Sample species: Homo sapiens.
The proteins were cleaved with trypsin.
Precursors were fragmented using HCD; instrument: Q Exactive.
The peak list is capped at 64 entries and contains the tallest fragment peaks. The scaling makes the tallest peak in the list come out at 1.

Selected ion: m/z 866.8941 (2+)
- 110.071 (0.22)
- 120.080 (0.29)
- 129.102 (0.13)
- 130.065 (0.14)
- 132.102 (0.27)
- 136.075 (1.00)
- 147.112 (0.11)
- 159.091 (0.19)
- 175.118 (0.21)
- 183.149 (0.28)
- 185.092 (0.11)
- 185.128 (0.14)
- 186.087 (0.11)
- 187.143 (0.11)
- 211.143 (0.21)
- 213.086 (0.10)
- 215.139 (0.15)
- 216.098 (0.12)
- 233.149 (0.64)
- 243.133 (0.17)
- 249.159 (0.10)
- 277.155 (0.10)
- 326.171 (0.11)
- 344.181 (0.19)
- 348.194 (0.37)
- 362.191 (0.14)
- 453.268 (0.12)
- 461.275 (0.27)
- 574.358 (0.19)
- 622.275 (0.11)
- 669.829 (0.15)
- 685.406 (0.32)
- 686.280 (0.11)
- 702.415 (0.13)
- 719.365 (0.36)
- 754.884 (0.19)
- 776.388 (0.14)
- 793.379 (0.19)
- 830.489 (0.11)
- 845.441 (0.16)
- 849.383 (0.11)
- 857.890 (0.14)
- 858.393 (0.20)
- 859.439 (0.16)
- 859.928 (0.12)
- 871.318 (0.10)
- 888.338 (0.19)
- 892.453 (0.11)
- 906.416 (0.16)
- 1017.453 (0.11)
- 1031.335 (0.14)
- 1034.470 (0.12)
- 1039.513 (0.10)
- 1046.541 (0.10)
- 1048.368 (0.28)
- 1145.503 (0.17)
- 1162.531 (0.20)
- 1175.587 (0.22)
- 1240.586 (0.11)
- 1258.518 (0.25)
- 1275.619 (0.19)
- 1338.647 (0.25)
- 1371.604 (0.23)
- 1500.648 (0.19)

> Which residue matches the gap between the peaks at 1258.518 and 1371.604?
Peak-to-peak difference 113.086; matches leucine or isoleucine (L/I), residue mass 113.084.

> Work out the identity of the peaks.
{"132.102": "y1", "233.149": "y2", "362.191": "y3", "685.406": "y6", "845.441": "y7", "216.098": "b2", "888.338": "b8", "1048.368": "b9", "1258.518": "b11", "1371.604": "b12", "1500.648": "b13", "215.139": "y2-18", "344.181": "y3-18", "871.318": "b8-17", "1031.335": "b9-17", "857.890": "p-18^2+", "858.393": "p-17^2+", "453.268": "int. PLLE", "159.091": "imm. W"}

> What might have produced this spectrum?
NTGDADQWC(+57.02)PLLETL
Confidence: very strong

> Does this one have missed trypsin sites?
None were missed.

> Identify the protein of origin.
SWI/SNF-related matrix-associated actin-dependent regulator of chromatin subfamily B member 1 (SMARCB1, Q12824), residues 342 to 356.